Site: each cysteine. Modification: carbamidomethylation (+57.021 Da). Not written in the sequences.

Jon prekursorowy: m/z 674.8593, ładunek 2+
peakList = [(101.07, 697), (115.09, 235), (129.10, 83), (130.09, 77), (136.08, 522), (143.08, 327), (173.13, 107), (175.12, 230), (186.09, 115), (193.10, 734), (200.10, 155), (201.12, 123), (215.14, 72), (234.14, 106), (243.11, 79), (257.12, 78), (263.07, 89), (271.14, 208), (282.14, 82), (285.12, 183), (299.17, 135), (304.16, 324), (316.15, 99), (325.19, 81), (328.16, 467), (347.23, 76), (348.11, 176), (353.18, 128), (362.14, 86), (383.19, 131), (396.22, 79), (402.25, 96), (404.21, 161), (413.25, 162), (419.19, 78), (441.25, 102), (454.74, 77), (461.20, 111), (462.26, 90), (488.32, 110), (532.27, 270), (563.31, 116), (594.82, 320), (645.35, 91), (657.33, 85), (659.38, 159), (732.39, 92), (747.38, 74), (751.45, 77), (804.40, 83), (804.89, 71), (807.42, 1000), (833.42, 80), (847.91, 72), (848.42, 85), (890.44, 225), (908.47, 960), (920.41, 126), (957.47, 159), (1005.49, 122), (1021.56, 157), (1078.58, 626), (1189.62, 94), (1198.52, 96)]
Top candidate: AAQGITPFTDLSK
Estimated confidence: high
Formula: C60H97N15O20
Precursor mass error: +0.5 ppm
Backbone bonds with an ion: 9 of 12
Explained peaks: 807.42: y7, 908.47: y8, 101.07: imm Q, 1078.58: y10, 328.16: b4, 143.08: b2, 594.82: y11-H2O^2, 115.09: a2, 271.14: b3, 413.25: a5, 404.21: y7^2, 1021.56: y9, 200.10: int(AQ), 299.17: int(QGI), 201.12: int(LS), 563.31: y5, 186.09: int(QG), 461.20: int(PFTD), 173.13: int(LS-CO), 234.14: y2, 441.25: b5, 316.15: int(DLS), 1189.62: y11-NH3, 462.26: y4, 129.10: y1-H2O, 257.12: int(AQG), 130.09: y1-NH3, 454.74: y8^2, 347.23: y3, 215.14: int(IT)

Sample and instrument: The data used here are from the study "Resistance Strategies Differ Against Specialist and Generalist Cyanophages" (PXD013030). Recorded for this sample: organism: Synechococcus; treatment: cyanophage infection. Protease for the digest: trypsin. The instrument was Q Exactive, and the fragmentation method was HCD.